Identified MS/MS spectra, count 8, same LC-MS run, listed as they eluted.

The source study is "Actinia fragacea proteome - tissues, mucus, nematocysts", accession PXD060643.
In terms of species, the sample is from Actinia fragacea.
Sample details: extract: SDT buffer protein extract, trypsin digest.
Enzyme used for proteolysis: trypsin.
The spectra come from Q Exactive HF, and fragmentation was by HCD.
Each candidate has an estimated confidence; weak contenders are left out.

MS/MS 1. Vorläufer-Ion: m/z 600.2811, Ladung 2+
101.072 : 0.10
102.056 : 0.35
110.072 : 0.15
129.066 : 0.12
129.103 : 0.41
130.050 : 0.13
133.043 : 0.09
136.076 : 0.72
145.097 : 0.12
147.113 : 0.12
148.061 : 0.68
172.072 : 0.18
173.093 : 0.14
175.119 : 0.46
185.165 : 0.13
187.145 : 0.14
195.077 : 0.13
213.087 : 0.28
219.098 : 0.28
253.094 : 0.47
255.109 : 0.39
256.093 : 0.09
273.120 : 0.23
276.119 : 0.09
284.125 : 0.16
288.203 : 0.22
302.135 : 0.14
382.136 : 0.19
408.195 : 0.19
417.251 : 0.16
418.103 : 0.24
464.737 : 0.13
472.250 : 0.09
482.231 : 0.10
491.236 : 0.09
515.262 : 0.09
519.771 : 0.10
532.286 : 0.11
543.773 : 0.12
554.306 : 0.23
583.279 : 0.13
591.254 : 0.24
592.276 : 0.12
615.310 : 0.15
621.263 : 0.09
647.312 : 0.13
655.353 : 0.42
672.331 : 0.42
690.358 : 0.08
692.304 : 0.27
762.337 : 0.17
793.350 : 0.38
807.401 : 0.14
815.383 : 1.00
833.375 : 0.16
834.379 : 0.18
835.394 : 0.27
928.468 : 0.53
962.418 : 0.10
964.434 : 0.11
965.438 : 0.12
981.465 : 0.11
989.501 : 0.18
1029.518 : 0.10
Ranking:
#1 DHEKELTAGAE (prob. 0.99)
Matched intensity: 23% | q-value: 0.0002
Marked peaks:
- 148.061: y1
- 219.098: y2
- 276.119: y3
- 253.094: b2
- 382.136: b3
- 981.465: b9
- 491.236: b9++
- 130.050: y1-H2O
- 621.263: b5-H2O
- 835.394: b7-H2O
- 964.434: b9-NH3
- 482.231: b9-H2O++
- 102.056: imm. E
- 110.072: imm. H
- 965.438: b9-NH3 isotope
Probable co-eluting peptide: NGTIC[Carbamidomethyl]THELR (2+, m/z 600.79): b2 172.072, y1 175.119, b3 273.120, y2 288.203, y4 554.306, y5 655.353, y6 815.383, y7 928.468, y8 1029.518

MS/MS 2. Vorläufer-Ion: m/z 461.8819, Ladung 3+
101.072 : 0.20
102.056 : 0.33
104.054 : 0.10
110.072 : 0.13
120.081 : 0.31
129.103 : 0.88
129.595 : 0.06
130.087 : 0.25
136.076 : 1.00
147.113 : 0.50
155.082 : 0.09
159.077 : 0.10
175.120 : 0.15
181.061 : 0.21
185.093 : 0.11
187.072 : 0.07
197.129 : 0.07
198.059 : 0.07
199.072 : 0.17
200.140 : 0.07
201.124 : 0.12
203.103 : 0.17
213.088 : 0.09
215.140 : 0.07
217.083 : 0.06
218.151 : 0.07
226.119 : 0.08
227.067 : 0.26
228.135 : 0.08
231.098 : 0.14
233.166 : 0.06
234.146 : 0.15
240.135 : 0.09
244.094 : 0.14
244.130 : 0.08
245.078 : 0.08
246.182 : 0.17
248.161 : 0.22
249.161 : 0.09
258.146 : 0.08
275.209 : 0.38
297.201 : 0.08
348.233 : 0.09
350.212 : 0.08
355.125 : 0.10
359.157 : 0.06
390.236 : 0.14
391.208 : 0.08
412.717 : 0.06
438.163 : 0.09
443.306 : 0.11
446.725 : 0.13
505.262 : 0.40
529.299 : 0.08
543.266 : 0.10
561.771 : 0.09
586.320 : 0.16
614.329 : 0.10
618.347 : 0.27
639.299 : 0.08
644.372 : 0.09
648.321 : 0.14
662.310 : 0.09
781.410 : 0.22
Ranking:
#1 EDQTEYLDDKK (prob. 0.99)
Matched intensity: 59% | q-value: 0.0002
Marked peaks:
- 147.113: y1
- 275.209: y2
- 390.236: y3
- 505.262: y4
- 618.347: y5
- 781.410: y6
- 391.208: y6++
- 245.078: b2
- 129.103: y1-H2O
- 130.087: y1-NH3
- 129.595: y2-NH3++
- 244.130: y4-H2O++
- 446.725: y7-H2O++
- 561.771: y9-NH3++
- 227.067: b2-H2O
- 355.125: b3-H2O
- 102.056: a1
- 217.083: a2
- 203.103: int TE-CO
- 213.088: int TE-H2O
- 231.098: int TE
- 244.094: int DQ
- 359.157: int QTE
- 101.072: imm. Q
- 136.076: imm. Y

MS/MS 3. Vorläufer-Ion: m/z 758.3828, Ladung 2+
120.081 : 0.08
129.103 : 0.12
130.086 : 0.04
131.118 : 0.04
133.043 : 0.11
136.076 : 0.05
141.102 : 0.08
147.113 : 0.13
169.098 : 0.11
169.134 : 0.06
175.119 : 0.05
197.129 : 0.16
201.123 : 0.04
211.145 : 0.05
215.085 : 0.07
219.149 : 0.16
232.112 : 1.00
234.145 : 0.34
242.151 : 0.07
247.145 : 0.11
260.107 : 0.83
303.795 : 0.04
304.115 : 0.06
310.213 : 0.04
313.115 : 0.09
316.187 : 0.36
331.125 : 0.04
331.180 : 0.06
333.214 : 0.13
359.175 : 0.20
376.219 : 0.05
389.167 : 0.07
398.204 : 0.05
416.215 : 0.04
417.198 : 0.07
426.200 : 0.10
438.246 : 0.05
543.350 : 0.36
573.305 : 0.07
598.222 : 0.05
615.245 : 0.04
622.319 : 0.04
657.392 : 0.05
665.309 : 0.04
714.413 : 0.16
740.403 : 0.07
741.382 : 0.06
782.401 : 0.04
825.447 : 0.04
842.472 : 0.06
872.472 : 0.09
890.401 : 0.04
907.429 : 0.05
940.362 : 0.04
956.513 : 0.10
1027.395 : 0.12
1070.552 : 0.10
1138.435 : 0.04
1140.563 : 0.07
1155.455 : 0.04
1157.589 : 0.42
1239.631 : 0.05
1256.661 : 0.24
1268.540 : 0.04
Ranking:
#1 C[Carbamidomethyl]VVSNNQGNPLVSK (prob. 0.99)
Matched intensity: 66% | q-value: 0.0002
Marked peaks:
- 147.113: y1
- 234.145: y2
- 333.214: y3
- 543.350: y5
- 657.392: y6
- 714.413: y7
- 842.472: y8
- 956.513: y9
- 1070.552: y10
- 1157.589: y11
- 1256.661: y12
- 260.107: b2
- 359.175: b3
- 129.103: y1-H2O
- 130.086: y1-NH3
- 316.187: y3-NH3
- 825.447: y8-NH3
- 1140.563: y11-NH3
- 1239.631: y12-NH3
- 133.043: a1
- 232.112: a2
- 331.180: a3
- 211.145: int PL
- 310.213: int PLV

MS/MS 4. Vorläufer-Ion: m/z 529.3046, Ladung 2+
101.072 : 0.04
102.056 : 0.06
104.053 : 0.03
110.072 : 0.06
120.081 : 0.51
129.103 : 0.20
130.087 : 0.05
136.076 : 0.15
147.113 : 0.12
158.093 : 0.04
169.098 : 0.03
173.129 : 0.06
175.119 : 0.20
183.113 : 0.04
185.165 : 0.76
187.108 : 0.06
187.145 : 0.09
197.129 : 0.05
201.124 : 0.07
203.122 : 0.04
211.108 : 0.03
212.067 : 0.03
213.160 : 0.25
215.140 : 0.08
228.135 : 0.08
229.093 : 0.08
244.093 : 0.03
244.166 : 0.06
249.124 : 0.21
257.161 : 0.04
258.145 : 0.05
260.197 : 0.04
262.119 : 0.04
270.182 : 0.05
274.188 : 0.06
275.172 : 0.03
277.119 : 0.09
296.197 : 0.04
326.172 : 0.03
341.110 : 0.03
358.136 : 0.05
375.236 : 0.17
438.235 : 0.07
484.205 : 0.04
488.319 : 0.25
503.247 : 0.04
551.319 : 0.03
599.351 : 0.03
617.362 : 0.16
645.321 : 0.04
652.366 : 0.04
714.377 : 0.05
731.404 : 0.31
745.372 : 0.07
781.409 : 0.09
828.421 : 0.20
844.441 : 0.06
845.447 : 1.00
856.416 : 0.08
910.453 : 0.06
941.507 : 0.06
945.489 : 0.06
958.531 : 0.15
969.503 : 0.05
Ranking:
#1 VLNNELTVR (prob. 0.99)
Matched intensity: 61% | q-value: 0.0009
Marked peaks:
- 175.119: y1
- 274.188: y2
- 375.236: y3
- 488.319: y4
- 617.362: y5
- 731.404: y6
- 845.447: y7
- 958.531: y8
- 213.160: b2
- 158.093: y1-NH3
- 257.161: y2-NH3
- 599.351: y5-H2O
- 714.377: y6-NH3
- 828.421: y7-NH3
- 941.507: y8-NH3
- 185.165: a2
- 173.129: int TV-CO
- 183.113: int TV-H2O
- 187.145: int LT-CO
- 197.129: int LT-H2O
- 201.124: int TV
- 215.140: int LT
- 228.135: int LN
- 229.093: int NN
- 244.093: int NE
- 358.136: int NNE
- 102.056: imm. E

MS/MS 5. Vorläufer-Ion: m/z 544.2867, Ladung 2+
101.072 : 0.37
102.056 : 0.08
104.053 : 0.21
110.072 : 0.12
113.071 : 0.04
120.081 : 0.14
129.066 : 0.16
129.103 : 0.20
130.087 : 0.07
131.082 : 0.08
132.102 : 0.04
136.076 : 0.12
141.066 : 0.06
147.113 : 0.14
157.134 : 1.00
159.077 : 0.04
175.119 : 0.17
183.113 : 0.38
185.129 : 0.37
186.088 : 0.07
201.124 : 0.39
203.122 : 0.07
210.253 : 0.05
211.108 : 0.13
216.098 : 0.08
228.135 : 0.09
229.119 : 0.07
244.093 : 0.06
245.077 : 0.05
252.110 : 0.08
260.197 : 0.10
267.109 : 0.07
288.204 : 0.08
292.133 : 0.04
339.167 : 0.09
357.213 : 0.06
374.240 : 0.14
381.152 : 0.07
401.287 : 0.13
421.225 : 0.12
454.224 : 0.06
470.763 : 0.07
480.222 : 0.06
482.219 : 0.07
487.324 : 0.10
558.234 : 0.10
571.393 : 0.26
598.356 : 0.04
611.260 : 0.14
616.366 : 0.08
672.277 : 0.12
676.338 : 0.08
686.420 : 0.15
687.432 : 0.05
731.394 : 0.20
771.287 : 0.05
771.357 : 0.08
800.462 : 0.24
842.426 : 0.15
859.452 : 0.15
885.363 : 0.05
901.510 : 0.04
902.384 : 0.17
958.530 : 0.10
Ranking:
#1 EVQDELNLK (prob. 0.99)
Matched intensity: 34% | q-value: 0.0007
Marked peaks:
- 147.113: y1
- 260.197: y2
- 374.240: y3
- 487.324: y4
- 616.366: y5
- 731.394: y6
- 859.452: y7
- 958.530: y8
- 229.119: b2
- 129.103: y1-H2O
- 130.087: y1-NH3
- 357.213: y3-NH3
- 598.356: y5-H2O
- 842.426: y7-NH3
- 421.225: y7-H2O++
- 470.763: y8-H2O++
- 211.108: b2-H2O
- 339.167: b3-H2O
- 102.056: a1
- 201.124: a2
- 101.072: imm. Q
Probable co-eluting peptide: GAGTNDGLLIR (2+, m/z 543.80): b2 129.066, y1 175.119, b3 186.088, y2 288.204, y3 401.287, y5 571.393, y6 686.420, y7 800.462, y8 901.510

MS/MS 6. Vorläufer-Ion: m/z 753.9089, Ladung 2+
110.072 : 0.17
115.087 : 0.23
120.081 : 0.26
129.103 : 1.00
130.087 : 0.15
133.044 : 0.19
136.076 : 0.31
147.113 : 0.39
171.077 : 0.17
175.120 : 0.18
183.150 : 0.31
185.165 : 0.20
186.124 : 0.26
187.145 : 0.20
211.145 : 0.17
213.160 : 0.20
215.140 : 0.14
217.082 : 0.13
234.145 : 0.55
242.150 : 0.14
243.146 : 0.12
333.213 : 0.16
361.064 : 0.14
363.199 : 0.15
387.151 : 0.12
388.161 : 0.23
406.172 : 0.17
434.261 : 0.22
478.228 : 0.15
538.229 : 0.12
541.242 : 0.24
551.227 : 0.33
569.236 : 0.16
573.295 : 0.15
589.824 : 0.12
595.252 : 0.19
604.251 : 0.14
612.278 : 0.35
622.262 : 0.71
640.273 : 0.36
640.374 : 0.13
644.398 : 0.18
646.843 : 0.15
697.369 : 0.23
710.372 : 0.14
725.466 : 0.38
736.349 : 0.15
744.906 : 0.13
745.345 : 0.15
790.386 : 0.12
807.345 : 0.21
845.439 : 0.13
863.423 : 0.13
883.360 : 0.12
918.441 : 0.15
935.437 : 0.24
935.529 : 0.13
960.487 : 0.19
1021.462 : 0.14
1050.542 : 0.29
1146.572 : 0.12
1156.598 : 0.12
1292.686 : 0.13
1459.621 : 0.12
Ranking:
#1 LTGGKDFGSPLTVSK (prob. 0.90)
Matched intensity: 37% | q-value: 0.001
Marked peaks:
- 147.113: y1
- 234.145: y2
- 333.213: y3
- 434.261: y4
- 644.398: y6
- 935.529: y9
- 1050.542: y10
- 589.824: y11++
- 1292.686: y13
- 646.843: y13++
- 697.369: y14++
- 215.140: b2
- 863.423: b9
- 960.487: b10
- 129.103: y1-H2O
- 130.087: y1-NH3
- 1156.598: b12-H2O
- 187.145: a2
- 744.906: precursor-H2O++
- 243.146: int GGK
- 120.081: imm. F

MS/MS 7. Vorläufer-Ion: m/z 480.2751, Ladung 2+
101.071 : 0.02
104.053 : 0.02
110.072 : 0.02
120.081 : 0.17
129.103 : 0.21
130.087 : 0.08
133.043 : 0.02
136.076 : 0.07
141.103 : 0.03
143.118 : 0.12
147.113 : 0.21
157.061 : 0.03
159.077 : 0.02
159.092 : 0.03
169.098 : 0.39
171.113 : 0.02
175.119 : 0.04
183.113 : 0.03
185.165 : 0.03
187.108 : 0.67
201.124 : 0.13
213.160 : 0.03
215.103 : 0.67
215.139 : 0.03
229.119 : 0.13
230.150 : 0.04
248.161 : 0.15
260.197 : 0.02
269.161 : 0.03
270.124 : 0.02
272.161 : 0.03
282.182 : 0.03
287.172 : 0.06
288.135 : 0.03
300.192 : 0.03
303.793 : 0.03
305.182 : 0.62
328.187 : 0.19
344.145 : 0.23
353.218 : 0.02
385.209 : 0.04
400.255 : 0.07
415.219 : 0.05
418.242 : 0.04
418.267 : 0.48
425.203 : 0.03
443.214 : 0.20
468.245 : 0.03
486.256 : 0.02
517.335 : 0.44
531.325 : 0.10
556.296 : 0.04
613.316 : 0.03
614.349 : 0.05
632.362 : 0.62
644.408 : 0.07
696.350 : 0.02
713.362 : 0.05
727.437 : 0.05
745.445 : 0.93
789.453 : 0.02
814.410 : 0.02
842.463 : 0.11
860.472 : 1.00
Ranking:
#1 VDLDVLGTK (prob. 0.99)
Matched intensity: 83% | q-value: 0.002
Marked peaks:
- 147.113: y1
- 248.161: y2
- 305.182: y3
- 418.267: y4
- 517.335: y5
- 632.362: y6
- 745.445: y7
- 860.472: y8
- 215.103: b2
- 328.187: b3
- 443.214: b4
- 129.103: y1-H2O
- 130.087: y1-NH3
- 230.150: y2-H2O
- 287.172: y3-H2O
- 400.255: y4-H2O
- 201.124: y4-NH3++
- 614.349: y6-H2O
- 727.437: y7-H2O
- 842.463: y8-H2O
- 425.203: b4-H2O
- 187.108: a2
- 300.192: a3
- 415.219: a4
- 143.118: int LG-CO
- 159.077: int GT
- 171.113: int LG
- 185.165: int VL-CO
- 213.160: int VL
- 229.119: int DL
- 272.161: int LGT
- 344.145: int DLD
- 385.209: int DVLG

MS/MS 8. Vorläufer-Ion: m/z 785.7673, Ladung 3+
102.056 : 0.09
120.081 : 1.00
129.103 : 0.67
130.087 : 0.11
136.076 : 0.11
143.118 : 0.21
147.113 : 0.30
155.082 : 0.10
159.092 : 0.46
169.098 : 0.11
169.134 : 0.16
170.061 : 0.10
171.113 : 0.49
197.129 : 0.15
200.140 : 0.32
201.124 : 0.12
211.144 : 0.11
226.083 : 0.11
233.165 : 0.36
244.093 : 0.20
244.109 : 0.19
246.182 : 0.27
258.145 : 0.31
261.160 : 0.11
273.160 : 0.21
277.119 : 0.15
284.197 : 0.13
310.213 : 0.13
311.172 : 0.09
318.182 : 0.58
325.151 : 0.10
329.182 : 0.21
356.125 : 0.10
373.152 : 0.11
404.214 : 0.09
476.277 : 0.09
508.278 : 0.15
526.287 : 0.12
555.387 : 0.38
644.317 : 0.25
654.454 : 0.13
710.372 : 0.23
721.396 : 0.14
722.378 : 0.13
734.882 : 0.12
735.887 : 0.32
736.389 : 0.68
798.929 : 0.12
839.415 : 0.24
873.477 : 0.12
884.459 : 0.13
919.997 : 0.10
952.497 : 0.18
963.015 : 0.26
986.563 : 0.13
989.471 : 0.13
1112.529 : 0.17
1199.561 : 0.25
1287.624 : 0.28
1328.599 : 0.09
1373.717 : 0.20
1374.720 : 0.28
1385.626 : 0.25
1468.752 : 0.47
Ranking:
#1 VAFISAVAKPETEDQDVPLVVK (prob. 0.90)
Matched intensity: 41% | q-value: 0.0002
Marked peaks:
- 147.113: y1
- 246.182: y2
- 555.387: y5
- 654.454: y6
- 1468.752: y13
- 734.882: y13++
- 798.929: y14++
- 963.015: y18++
- 171.113: b2
- 318.182: b3
- 129.103: y1-H2O
- 130.087: y1-NH3
- 143.118: a2
- 258.145: int SAV
- 310.213: int VPL
- 329.182: int SAVA
- 102.056: imm. E
- 120.081: imm. F